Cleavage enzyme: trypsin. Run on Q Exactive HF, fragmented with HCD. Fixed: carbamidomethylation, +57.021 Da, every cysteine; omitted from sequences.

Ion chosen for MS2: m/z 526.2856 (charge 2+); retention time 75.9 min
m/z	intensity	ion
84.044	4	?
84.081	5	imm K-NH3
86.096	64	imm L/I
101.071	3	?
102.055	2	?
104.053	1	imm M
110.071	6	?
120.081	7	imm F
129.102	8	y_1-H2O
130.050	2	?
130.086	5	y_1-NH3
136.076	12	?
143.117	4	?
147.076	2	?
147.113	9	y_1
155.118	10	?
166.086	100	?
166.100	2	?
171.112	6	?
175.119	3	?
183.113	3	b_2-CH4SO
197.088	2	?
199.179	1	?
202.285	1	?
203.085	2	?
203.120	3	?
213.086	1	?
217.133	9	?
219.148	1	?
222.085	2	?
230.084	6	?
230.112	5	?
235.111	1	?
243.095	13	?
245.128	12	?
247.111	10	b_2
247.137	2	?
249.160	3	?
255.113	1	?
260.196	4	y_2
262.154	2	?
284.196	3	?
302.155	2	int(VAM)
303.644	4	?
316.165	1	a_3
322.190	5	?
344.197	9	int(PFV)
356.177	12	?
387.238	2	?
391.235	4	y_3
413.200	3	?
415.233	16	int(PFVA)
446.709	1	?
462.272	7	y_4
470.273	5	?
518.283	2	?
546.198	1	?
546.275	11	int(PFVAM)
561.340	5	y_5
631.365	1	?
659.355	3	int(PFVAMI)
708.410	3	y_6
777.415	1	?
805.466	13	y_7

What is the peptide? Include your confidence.
VM(+15.99)PFVAMIK (0.99)

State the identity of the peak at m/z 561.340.
The identity of the m/z 561.340 peak is y_5: the last 5 residues (VAMIK), charge 1+.

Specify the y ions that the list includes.
y1, y2, y3, y4, y5, y6 and y7.